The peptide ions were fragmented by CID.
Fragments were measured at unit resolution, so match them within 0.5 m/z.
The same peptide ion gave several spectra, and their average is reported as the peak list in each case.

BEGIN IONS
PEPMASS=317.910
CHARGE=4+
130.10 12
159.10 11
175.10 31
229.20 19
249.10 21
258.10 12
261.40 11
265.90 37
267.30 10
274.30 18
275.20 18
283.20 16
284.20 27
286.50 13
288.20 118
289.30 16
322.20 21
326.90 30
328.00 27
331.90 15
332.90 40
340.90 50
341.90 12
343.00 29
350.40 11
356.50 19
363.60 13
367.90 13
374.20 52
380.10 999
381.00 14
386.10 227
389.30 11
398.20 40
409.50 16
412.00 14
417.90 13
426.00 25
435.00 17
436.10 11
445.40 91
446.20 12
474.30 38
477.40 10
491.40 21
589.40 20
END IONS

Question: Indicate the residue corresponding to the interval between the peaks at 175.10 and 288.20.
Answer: Gap of 113.10 observed, consistent with residue mass 113.08 for leucine or isoleucine (L/I).

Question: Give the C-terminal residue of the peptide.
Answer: R, arginine.

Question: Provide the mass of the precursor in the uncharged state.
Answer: That works out to 1267.611 Da: (m/z − 1.00728) × 4.

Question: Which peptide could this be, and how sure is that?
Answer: IEHYHDWLR
Probability: 0.99

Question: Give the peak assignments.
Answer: 380.10 = b3, 386.10 = y8+++, 288.20 = y2, 445.40 = y6++, 340.90 = b5++, 398.20 = b6++, 474.30 = y3, 175.10 = y1, 491.40 = b7++, 589.40 = y4, 381.00 = b3 isotope